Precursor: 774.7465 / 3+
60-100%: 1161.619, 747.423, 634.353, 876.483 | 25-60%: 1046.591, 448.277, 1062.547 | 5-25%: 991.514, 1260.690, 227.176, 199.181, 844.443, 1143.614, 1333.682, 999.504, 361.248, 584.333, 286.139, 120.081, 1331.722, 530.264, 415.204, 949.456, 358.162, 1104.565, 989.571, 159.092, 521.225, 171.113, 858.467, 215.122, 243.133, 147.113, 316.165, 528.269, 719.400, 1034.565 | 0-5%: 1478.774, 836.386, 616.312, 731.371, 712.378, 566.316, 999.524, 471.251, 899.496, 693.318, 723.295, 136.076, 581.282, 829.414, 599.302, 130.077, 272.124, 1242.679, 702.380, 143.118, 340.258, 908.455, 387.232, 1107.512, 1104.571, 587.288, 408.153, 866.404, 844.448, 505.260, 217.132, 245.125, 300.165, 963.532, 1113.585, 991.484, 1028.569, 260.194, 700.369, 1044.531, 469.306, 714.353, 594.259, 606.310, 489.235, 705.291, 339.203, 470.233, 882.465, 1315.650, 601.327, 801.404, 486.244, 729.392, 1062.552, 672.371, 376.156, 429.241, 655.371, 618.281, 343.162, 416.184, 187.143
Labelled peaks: 120.081 imm(F), 136.076 imm(Y), 143.118 internal-AV-CO, 147.113 y1, 159.092 imm(W), 171.113 internal-AV, 199.181 a2, 227.176 b2, 243.133 internal-IE, 260.194 y2, 272.124 internal-VDG, 286.139 internal-AVD, 316.165 internal-PFA, 340.258 b3, 343.162 internal-AVDG, 358.162 internal-IED, 361.248 y3, 448.277 y4, 469.306 b4, 521.225 internal-IEDY, 530.264 internal-PFAVD, 566.316 b5-H2O, 584.333 b5, 634.353 y5, 729.392 b6-H2O, 731.371 y13-NH3²⁺, 844.443 b7, 858.467 y7-H2O, 876.483 y7, 989.571 y8, 991.514 b8, 1028.569 y9-H2O, 1044.531 b9-H2O, 1046.591 y9, 1062.552 b9, 1143.614 b10-H2O, 1161.619 b10, 1242.679 y11-H2O, 1260.690 y11, 1315.650 b12-H2O, 1331.722 y12, 1333.682 b12, 1478.774 y13
First choice: LLIEDYPFAVDGLEIWSTIK
Assignment confidence: 99%
Lower-ranked matches: nothing close
Molecular formula: C111H168N22O32
Theoretical neutral mass: 2321.2195 Da
Precursor mass error: -0.8 ppm
Share of listed intensity explained: 66%
Bonds covered: 16 of 19
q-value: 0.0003
Neutral mass: 2321.218 Da

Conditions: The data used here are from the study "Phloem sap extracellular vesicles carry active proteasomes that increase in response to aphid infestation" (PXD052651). The origin of the sample is Cucumis melo var. momordica. The sample: material: phloem sap extracellular vesicles. Cleavage enzyme: trypsin. Analysis was carried out on TripleTOF 5600.